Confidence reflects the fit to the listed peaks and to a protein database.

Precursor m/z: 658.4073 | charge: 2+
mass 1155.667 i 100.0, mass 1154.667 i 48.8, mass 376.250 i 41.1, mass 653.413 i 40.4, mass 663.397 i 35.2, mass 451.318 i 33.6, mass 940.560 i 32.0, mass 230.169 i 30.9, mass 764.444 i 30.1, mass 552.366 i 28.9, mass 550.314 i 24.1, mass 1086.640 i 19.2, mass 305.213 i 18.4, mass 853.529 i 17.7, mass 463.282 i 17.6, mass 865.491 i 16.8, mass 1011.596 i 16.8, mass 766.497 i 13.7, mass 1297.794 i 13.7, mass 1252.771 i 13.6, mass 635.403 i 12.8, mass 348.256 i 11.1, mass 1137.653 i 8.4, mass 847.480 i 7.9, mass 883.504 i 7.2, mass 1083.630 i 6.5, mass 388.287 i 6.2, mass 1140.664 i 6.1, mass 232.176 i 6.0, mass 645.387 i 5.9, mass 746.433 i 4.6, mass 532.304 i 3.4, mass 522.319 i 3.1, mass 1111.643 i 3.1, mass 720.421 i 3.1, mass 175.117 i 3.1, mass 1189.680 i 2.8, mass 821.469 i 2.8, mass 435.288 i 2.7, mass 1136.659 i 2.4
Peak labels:
y1 +K[TMTpro]	451.318
y2 +T	552.366
y3 +T	653.413
y4 +L	766.497
y5 +S	853.529
y6 +S	940.560
b1 +[TMTpro]-A	376.250
b2 +S	463.282
b3 +S	550.314
b4 +L	663.397
b5 +T	764.444
b6 +T	865.491
y3-H2O	635.403
b3-H2O	532.304
b4-H2O	645.387
b5-H2O	746.433
b6-H2O	847.480
a1	348.256
a2	435.288
a3	522.319
whole tag	305.213
Potential peptides:
1. [TMTpro]-ASSLTTK[TMTpro] (high)
Theoretical neutral mass: 1314.8004 Da | Precursor mass error: -0.3 ppm | Protein: Cytochrome b-c1 complex subunit 2, mitochondrial (Uqcrc2, Q9DB77) | Precursor neutral mass: 1314.800 Da | Cleavage: one end was not made by the enzyme | Order not shown by the fragments: none

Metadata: Taxon: Mus musculus. The sample: strain: C57BL/6J; genotype: wild type; mixed in run: ages 6, 15, 24 and 30 months. The protein sample was treated with trypsin for digestion. For these measurements the instrument was Orbitrap Fusion Lumos.